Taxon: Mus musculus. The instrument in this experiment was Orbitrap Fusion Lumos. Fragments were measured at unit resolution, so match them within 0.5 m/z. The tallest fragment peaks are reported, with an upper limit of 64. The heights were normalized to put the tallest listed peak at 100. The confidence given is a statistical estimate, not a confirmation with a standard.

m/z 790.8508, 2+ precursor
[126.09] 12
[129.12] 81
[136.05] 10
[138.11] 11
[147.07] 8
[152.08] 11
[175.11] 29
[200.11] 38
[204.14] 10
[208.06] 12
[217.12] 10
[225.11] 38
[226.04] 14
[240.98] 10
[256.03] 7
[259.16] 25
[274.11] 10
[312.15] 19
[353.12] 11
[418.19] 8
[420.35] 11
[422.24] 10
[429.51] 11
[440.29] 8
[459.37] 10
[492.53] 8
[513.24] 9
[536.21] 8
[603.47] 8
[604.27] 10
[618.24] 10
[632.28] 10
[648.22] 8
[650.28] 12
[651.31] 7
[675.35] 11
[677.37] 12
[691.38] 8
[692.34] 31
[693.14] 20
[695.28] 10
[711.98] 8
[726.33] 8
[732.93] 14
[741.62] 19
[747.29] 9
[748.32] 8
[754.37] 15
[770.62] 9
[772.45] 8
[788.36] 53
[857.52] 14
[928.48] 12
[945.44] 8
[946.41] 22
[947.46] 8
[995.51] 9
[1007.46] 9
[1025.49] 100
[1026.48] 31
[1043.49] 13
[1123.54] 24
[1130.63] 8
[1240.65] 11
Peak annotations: y1 +R = 175.11, y3 +QD = 418.19, y5 +SV = 604.27, y6 +S = 691.38, y7 +P = 788.36, y9 +AS[+79.9663] = 1026.48, y10 +P = 1123.54, y13^2+ +EAK = 726.33, b2 +EE = 259.16, y8-H3PO4 = 857.52, y9-H3PO4 = 928.48, y10-H3PO4 = 1025.49, y13-H3PO4^2+ = 677.37, b3-H2O = 312.15, b4-H2O = 440.29
First choice: EEAKPAS[+79.9663]PSSVQDR
Chance of being right: 0.98
Modified residues: phosphorylation on S7 | Chemical formula: C61H102N19O28P | Theoretical neutral mass: 1579.6879 Da | Matched intensity: 35% | Bond coverage: 9 of 13 | Protein: Transport and Golgi organization protein 1 homolog (Mia3, Q8BI84) | Protein's organism: Mus musculus | Observed mass: 1579.687 Da